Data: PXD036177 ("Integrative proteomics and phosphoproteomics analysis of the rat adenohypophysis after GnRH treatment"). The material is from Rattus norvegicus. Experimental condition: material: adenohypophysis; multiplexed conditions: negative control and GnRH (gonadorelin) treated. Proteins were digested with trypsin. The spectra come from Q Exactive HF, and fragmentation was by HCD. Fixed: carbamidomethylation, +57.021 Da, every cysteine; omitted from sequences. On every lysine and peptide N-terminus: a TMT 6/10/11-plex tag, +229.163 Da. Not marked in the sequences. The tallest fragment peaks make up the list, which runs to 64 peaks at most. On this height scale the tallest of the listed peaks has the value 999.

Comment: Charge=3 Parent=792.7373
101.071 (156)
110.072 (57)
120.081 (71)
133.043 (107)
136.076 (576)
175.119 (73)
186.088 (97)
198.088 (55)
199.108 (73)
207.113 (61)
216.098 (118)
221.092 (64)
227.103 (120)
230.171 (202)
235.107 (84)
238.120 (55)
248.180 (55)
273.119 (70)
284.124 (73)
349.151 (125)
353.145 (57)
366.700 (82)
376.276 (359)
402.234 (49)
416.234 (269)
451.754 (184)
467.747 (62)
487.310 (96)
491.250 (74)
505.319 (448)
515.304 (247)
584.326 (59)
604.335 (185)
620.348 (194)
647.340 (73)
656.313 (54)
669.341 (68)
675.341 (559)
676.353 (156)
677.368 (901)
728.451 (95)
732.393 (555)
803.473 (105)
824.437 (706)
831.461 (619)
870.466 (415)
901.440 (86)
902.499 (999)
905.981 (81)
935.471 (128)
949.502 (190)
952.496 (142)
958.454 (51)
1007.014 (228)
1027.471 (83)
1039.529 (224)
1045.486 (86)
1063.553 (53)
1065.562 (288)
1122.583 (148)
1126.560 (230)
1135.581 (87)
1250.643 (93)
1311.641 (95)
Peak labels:
902.499 → b7
677.368 → y4
824.437 → y5
831.461 → b6
136.076 → imm Y
732.393 → b5
505.319 → y2
376.276 → y1
1065.562 → b8
1126.560 → y8
1039.529 → y7
230.171 → intact tag
620.348 → y3
604.335 → b3
101.071 → imm Q
1122.583 → b9
952.496 → y6
935.471 → y6-NH3
349.151 → internal-YGQ
216.098 → internal-QS
133.043 → imm C(cam)
186.088 → internal-GQ
487.310 → y2-H2O
1311.641 → y10
1250.643 → b10
235.107 → internal-AY
491.250 → b2
120.081 → imm F
273.119 → internal-GQS
221.092 → internal-YG
467.747 → y6-H2O^2+
207.113 → internal-AY-CO
198.088 → internal-QS-H2O
Peptide: CTIAGVAYGQSSQFGDEK (confidence 99%)
Error: +2.8 ppm; Matched intensity: 68%; Source protein: Phospholipid-transporting ATPase (Atp8a1, A6JDA0); Location: 424-441; Precursor neutral mass: 2375.190 Da; Order taken from the database: C1-T2, A4-G5